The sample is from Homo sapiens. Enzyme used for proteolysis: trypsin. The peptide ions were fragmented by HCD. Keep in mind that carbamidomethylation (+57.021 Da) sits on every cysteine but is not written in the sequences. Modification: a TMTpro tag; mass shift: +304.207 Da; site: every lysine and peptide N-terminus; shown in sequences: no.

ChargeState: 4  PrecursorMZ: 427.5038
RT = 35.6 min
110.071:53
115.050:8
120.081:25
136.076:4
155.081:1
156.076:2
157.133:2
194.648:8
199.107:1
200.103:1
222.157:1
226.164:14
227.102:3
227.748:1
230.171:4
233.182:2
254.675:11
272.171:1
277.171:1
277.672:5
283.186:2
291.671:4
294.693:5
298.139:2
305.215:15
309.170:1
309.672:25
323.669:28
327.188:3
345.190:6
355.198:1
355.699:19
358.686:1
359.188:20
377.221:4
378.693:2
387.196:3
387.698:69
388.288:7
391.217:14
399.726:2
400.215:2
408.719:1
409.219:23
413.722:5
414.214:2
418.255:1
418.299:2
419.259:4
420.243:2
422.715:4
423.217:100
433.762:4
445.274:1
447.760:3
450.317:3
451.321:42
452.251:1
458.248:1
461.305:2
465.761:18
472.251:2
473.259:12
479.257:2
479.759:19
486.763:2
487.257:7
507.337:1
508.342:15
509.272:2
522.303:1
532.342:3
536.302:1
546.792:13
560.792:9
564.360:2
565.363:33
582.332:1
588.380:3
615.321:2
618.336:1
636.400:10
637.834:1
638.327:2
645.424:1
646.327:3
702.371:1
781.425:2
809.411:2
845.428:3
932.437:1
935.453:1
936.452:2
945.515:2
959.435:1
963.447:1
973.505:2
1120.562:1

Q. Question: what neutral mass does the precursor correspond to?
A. It comes to 1705.986 Da, via (m/z − 1.00728) × 4.

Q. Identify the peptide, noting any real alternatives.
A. M(ox)GHAGAIIAGGK - 0.99

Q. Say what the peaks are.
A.
| m/z | ion |
|---|---|
| 423.22 | b6++ |
| 387.70 | b5++ |
| 110.07 | imm(H) |
| 451.32 | y1 |
| 565.36 | y3 |
| 323.67 | b3++ |
| 359.19 | b4++ |
| 479.76 | b7++ |
| 305.22 | intact tag |
| 508.34 | y2 |
| 226.16 | y1++ |
| 254.68 | y2++ |
| 636.40 | y4 |
| 115.05 | internal GG |
| 646.33 | b3 |
| 845.43 | b6 |
| 283.19 | y3++ |
| 414.21 | b6-H2O++ |
| 509.27 | b2 |
| 378.69 | b5-H2O++ |
| 781.43 | b6-CH4SO |
| 200.10 | internal AGA |
| 452.25 | b1 |
| 445.27 | b2-CH4SO |
| 582.33 | b3-CH4SO |
| 536.30 | b8++ |
| 618.34 | a3 |